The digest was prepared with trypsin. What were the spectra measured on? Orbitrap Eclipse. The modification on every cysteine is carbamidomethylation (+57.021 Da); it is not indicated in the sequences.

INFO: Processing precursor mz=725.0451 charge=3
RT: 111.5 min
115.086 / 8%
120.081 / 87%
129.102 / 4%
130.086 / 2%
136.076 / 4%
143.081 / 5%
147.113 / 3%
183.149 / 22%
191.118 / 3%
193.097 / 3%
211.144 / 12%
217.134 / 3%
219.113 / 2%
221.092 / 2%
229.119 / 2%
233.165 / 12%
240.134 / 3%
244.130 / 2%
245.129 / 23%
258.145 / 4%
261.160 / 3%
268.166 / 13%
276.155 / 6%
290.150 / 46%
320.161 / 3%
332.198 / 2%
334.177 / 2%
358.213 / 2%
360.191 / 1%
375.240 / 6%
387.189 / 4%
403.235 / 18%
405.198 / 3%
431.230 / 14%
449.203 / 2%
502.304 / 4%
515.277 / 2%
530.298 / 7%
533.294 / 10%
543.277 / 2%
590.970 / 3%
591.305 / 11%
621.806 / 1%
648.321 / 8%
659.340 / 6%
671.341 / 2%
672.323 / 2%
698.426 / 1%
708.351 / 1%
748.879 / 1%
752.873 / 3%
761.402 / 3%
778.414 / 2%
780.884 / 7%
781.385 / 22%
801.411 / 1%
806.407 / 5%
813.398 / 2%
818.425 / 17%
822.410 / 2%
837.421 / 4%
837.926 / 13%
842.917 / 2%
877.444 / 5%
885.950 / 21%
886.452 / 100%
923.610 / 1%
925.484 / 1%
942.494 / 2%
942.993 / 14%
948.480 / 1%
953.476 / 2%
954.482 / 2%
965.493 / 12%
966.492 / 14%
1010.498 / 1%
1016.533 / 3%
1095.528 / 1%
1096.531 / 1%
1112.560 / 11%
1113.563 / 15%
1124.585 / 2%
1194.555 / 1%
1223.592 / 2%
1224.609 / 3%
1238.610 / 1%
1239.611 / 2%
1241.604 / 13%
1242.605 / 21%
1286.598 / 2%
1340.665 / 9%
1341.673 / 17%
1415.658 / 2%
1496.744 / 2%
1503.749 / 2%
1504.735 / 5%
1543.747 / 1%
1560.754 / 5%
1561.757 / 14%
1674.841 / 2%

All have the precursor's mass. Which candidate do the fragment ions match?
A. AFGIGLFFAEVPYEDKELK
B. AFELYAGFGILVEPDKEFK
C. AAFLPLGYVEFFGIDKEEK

C, namely AAFLPLGYVEFFGIDKEEK.

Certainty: confident
Peak annotations:
a2 115.086
imm F 120.081
y1-H2O 129.102
y1-NH3 130.086
imm Y 136.076
b2 143.081
y1 147.113
LP-CO internal 183.149
AF-CO internal 191.118
GY-CO internal 193.097
LP internal 211.144
AF internal 219.113
GY internal 221.092
VE internal 229.119
FL-CO internal 233.165
DK internal 244.130
y2-H2O 258.145
FL internal 261.160
PLG internal 268.166
y2 276.155
b3 290.150
GYV internal 320.161
AFL internal 332.198
LGY internal 334.177
FLP internal 358.213
a4 375.240
y3-H2O 387.189
b4 403.235
y3 405.198
PLGY internal 431.230
GYVE internal 449.203
y4-H2O 515.277
PLGYV internal 530.298
y4 533.294
y5 648.321
PLGYVE internal 659.340
y6 761.402
y13++ 780.884
y7 818.425
y14++ 837.421
y15-NH3++ 877.444
y15++ 885.950
y16++ 942.494
y8 965.493
y8 isotope 966.492
y9-NH3 1095.528
y9-NH3 isotope 1096.531
y9 1112.560
y9 isotope 1113.563
y10-H2O 1223.592
y10 1241.604
y11 1340.665
y12 1503.749
y13-NH3 1543.747
y13 1560.754